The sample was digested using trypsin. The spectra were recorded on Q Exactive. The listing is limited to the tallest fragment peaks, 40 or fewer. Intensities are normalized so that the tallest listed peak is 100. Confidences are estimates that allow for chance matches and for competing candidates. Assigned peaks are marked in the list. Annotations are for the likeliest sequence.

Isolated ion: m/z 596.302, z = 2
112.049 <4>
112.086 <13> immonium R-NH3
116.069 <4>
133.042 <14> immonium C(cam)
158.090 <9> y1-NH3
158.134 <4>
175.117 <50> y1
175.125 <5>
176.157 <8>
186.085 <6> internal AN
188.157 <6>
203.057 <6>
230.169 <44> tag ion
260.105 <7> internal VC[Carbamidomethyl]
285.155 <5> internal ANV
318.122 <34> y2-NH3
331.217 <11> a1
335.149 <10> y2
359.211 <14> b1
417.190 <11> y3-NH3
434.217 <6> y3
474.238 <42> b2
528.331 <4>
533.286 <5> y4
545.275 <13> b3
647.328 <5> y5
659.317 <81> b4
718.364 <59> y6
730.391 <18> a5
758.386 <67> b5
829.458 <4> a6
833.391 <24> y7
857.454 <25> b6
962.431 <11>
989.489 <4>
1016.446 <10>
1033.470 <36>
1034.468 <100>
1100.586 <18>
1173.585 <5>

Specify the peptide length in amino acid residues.
Number of residues: 8.

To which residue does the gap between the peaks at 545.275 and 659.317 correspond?
Peak-to-peak difference 114.042; matches asparagine (N), residue mass 114.043.

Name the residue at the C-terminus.
Arginine, R.

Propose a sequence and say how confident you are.
[TMT6plex]-EDANVVC[Carbamidomethyl]R, secure

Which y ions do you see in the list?
y1, y2, y3, y4, y5, y6 and y7.

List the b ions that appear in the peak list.
b1, b2, b3, b4, b5 and b6.